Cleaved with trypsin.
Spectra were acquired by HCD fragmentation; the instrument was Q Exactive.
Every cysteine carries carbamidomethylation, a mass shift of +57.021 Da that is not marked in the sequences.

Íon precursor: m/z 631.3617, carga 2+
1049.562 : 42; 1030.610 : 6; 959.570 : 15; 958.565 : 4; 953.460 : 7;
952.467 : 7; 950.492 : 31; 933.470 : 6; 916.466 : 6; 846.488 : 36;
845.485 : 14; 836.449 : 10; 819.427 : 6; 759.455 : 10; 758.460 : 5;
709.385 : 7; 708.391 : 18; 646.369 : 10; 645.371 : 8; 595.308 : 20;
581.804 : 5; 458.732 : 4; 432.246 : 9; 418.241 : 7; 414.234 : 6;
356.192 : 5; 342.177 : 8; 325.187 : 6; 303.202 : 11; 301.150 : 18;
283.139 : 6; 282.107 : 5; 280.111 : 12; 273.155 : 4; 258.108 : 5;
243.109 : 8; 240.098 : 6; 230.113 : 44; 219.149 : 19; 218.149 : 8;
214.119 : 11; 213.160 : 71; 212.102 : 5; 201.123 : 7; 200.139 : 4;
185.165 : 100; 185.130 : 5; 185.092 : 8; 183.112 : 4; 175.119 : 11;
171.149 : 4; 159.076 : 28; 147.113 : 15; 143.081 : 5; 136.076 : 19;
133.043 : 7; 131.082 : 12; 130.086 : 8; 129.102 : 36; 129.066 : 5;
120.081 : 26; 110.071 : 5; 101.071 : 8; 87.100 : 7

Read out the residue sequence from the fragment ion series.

Precursor neutral mass is 1260.709 Da (m/z 631.3617, charge state 2+).

Series: y; read from: C-terminus; start: water plus a proton (19.018):
y1 147.113: +128.095 = K
y ion 303.202: +156.089 = possibly R, or G + V (order not shown)
y ion 432.246: +129.044 = E
y ion 595.308: +163.062 = Y
y ion 708.391: +113.083 = L/I
y ion 836.449: +128.058 = Q
y ion 950.492: +114.043 = N
y ion 1049.562: +99.070 = V
Remainder from the last y ion to MH+: 212.15 = possibly L/I + V (order not shown)

These singly charged ions give only part of the sequence: <gap 212.15>VNQLYE<gap 156.089>K. Any L could be I.

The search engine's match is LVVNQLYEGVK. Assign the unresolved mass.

LV weighs 212.152, for the gap of 212.15.
GV weighs 156.090, for the gap of 156.089.
Calculated mass 1260.708 Da; observed 1260.709 Da.

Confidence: 99%
Annotation: {"a2": 185.165, "b2": 213.160, "y9": 1049.562, "y1-H2O": 129.102, "y8": 950.492, "y5": 595.308, "immonium Y": 136.076, "y6": 708.391, "y1": 147.113, "y3": 303.202, "int VN": 214.119, "y7": 836.449, "y4": 432.246, "int VNQ": 342.177, "immonium Q": 101.071, "y1-NH3": 130.086, "int NQ": 243.109, "y4-H2O": 414.234, "y7-NH3": 819.427, "y8-NH3": 933.470, "int NQL": 356.192}